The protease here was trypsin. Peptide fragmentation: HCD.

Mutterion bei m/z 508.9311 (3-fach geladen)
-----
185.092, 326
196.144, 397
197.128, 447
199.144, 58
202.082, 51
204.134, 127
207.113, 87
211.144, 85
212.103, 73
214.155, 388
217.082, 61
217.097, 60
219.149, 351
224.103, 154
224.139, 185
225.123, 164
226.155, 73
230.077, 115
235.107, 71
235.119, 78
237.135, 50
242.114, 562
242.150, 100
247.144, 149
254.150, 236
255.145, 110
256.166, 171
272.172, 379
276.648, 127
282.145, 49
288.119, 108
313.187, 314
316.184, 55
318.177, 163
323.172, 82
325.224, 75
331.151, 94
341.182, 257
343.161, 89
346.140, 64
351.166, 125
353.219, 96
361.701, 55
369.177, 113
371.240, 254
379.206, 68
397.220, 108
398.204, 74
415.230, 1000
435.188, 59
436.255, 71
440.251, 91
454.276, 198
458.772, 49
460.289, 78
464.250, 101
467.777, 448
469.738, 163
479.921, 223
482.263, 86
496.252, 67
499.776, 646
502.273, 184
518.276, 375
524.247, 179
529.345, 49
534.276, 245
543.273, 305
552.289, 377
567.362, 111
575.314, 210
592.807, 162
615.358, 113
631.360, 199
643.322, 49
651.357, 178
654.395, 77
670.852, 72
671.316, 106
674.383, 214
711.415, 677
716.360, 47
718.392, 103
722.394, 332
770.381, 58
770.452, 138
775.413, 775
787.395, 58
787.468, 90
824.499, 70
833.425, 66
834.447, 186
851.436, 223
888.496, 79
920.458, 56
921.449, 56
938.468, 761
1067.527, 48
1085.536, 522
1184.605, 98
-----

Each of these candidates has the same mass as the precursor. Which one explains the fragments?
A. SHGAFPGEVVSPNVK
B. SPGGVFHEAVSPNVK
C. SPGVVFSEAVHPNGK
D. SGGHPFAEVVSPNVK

Answer: C

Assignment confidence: secure
Marked peaks: 185.092 b2; 204.134 y2; 224.103 b3-18; 242.114 b3; 254.150 int(PGV); 256.166 int(GVV); 276.648 y5(2+); 288.119 int(SEA); 313.187 a4; 318.177 y3; 323.172 b4-18; 341.182 b4; 353.219 int(PGVV); 361.701 y7(2+); 397.220 y4-18; 398.204 y4-17; 415.230 y4; 435.188 int(FSEA); 440.251 b5; 469.738 y9(2+); 479.921 y14(3+); 543.273 y10(2+); 552.289 y5; 592.807 y11(2+); 651.357 y6; 670.852 y13(2+); 722.394 y7; 833.425 y8-18; 851.436 y8; 920.458 y9-18; 921.449 y9-17; 938.468 y9; 1067.527 y10-18; 1085.536 y10; 1184.605 y11
Probable co-eluting peptide: QLGSLM[Oxidation]VPR, charge 2, m/z 508.78; its peaks: 242.150 b2; 272.172 y2; 371.240 y3; 518.276 y4; 631.360 y5; 718.392 y6; 775.413 y7; 888.496 y8